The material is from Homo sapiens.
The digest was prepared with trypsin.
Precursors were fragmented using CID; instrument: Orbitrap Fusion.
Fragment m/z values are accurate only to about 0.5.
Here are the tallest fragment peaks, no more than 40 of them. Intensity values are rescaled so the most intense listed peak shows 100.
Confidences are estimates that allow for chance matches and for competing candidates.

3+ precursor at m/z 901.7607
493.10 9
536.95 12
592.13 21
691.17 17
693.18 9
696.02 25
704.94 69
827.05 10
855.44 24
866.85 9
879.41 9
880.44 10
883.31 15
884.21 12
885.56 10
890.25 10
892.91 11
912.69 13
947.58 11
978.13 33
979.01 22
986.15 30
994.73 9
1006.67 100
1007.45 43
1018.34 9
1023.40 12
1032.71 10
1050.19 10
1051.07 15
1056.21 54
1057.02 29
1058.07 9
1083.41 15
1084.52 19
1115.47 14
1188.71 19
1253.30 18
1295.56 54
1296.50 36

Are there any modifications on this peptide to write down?
Yes. What should be reported: a TMT 6/10/11-plex tag on K10.

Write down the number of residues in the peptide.
21 residues.

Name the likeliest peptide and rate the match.
TPEFEEFNGK(+229.16)PDSLFFNDGQR
Match probability: 0.90

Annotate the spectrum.
- b10++, 704.94
- y12++, 827.05
- y13++, 855.44
- b7, 880.44
- y7, 883.31
- y14++, 912.69
- y15++, 986.15
- a9, 1023.40
- y9, 1083.41
- y17++ or b17++, 1115.47
- y18++, 1188.71
- y19++, 1253.30
- y11, 1295.56
- y11 M+1, 1296.50

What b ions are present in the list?
b7 and b10.

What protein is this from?
Anoctamin-6 (ANO6, Q4KMQ2), residues 47 to 67.